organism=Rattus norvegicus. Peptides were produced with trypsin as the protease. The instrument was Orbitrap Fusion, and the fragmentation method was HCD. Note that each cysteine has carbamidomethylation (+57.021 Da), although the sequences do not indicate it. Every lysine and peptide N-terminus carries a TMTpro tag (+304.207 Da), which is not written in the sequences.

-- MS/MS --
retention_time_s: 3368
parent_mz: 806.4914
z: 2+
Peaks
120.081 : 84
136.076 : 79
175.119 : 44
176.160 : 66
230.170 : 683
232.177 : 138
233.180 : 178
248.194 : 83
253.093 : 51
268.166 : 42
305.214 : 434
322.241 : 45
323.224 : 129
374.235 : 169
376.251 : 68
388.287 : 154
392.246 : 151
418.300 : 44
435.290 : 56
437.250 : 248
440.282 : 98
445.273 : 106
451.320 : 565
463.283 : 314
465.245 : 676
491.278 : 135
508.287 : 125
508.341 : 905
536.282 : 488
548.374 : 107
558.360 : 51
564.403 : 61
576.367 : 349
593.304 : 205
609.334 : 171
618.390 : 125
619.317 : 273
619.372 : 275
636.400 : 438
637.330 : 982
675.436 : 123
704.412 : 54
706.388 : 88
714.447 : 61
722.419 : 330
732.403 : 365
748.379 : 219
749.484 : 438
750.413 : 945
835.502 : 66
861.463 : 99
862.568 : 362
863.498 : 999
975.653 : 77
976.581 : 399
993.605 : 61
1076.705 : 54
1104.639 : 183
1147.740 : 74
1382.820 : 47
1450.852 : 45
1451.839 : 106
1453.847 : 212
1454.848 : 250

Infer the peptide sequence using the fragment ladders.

For precursor m/z 806.4914 and charge 2+: neutral mass 1610.968 Da.

y series, C-terminal end first, starting from the mass of water plus a proton (19.018):
y1 451.320: +432.302 = K(+304.21)
y2 508.341: +57.021 = G
y3 636.400: +128.059 = Q
y4 749.484: +113.084 = L/I
y5 862.568: +113.084 = L/I
y6 975.653: +113.085 = L/I
y7 1076.705: +101.052 = T
y8 1147.740: +71.035 = A
What remains between the final y ion and the whole peptide (MH+)? 464.24 = C(+57.02) with the terminal +304.21

b series (read from the N-terminus; start 1.007, a proton):
b1 465.245: +464.238 = C(+57.02) with the terminal +304.21
b2 536.282: +71.037 = A
b3 637.330: +101.048 = T
b4 750.413: +113.083 = L/I
b5 863.498: +113.085 = L/I
b6 976.581: +113.083 = L/I
b7 1104.639: +128.058 = Q
Subtract the last b ion from the whole peptide (MH+, less water): 489.33 = a gap that could be G + K(+304.21)

Match: CATILLQGK, calculated mass 1610.967 Da. Telling L from I takes more than these masses.

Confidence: 0.99
Fragment assignments: 305.214 (cleaved tag); 437.250 (a1); 451.320 (y1); 465.245 (b1); 508.287 (a2); 508.341 (y2); 536.282 (b2); 609.334 (a3); 618.390 (y3-H2O); 619.317 (b3-H2O); 619.372 (y3-NH3); 636.400 (y3); 637.330 (b3); 722.419 (a4); 732.403 (b4-H2O); 749.484 (y4); 750.413 (b4); 835.502 (a5); 862.568 (y5); 863.498 (b5); 975.653 (y6); 976.581 (b6); 1076.705 (y7); 1104.639 (b7); 1147.740 (y8)